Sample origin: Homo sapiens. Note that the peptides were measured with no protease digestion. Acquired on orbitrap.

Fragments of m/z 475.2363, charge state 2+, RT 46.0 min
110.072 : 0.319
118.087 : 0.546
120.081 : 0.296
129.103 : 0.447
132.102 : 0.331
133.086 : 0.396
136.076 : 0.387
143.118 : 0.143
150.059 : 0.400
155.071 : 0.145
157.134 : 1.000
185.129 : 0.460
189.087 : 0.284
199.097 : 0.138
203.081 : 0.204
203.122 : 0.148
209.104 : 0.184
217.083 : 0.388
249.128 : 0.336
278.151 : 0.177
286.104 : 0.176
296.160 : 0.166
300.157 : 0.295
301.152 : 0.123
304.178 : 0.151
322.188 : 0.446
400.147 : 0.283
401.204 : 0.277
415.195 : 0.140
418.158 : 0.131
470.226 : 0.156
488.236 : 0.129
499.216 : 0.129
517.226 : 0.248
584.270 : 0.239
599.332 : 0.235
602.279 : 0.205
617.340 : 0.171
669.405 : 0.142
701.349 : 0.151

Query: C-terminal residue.
Valine (V).

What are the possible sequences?
ALDTSNVMV, probability 99%

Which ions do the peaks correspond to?
m/z 118.087: y1
m/z 249.128: y2
m/z 185.129: b2
m/z 300.157: b3
m/z 401.204: b4
m/z 488.236: b5
m/z 602.279: b6
m/z 701.349: b7
m/z 470.226: b5-H2O
m/z 584.270: b6-H2O
m/z 157.134: a2
m/z 301.152: internal SNV
m/z 418.158: internal DTSN